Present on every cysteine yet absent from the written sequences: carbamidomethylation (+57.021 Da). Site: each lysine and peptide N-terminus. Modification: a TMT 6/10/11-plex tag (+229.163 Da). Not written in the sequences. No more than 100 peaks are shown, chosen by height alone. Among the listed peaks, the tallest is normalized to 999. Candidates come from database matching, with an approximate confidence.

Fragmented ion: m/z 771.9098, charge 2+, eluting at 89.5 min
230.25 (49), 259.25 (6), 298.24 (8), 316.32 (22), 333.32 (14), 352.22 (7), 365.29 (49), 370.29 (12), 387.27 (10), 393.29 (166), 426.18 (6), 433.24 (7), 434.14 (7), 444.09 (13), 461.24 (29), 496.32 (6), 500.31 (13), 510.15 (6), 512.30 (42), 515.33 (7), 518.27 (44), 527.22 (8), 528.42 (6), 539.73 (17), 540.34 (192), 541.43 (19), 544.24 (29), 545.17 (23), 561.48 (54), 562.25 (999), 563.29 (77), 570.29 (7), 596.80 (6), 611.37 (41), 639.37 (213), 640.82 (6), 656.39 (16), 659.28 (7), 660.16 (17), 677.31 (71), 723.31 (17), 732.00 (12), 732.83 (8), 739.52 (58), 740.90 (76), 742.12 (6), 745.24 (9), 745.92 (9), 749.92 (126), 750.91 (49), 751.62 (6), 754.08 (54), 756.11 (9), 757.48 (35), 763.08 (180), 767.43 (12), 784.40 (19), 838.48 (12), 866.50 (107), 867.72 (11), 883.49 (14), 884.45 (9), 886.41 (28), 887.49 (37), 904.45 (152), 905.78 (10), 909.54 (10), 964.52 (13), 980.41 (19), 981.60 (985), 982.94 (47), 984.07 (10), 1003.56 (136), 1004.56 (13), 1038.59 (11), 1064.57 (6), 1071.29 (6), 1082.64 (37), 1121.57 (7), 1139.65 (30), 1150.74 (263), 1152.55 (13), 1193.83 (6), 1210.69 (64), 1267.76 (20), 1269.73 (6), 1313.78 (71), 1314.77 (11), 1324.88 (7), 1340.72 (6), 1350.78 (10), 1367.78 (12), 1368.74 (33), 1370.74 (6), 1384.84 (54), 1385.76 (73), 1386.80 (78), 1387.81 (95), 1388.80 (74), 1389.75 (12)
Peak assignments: 562.25 is y6 | 981.60 is b6 | 1150.74 is y11 | 639.37 is b3 | 540.34 is b2 | 763.08 is p-H2O^2+ | 393.29 is b1 | 904.45 is y9 | 1003.56 is y10 | 866.50 is b5 | 563.29 is y6 isotope | 677.31 is y7 | 1210.69 is b9 | 739.52 is a4 | 365.29 is a1 | 512.30 is a2 | 611.37 is a3 | 887.49 is y9-NH3 | 1082.64 is b7 | 1368.74 is b11 | 1139.65 is b8 | 544.24 is y6-H2O | 461.24 is y5 | 886.41 is y9-H2O | 316.32 is y3-NH3 | 541.43 is b2 isotope | 1004.56 is y10 isotope
ID: YFVQVDTGAGTR, 99%
PTMs: only the fixed ones | Formula: C66[13C]4H108N17[15N]O21 | Calculated monoisotopic mass: 1541.8041 Da | Share of listed intensity explained: 72% | Bond coverage: 9 of 11 | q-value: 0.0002 | Source protein: Cystatin domain-containing protein (PAPYR_2041, A0ABQ8UQN7) | Residues: 64-75 | Organism: Paratrimastix pyriformis | Observed mass: 1541.805 Da | Order not shown by the fragments: Q4-V5, G10-T11

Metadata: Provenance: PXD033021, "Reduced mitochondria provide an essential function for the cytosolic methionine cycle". Sample organism: Paratrimastix pyriformis. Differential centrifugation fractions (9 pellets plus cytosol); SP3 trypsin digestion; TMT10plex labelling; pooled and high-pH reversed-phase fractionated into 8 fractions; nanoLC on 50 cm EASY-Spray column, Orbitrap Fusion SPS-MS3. Experimental condition: material: cells; tmt channels: differential centrifugation subcellular fractions (LOPIT). Digestion enzyme: trypsin. Precursors were fragmented using CID; instrument: Orbitrap Fusion. Fragments were measured at unit resolution, so match them within 0.5 m/z.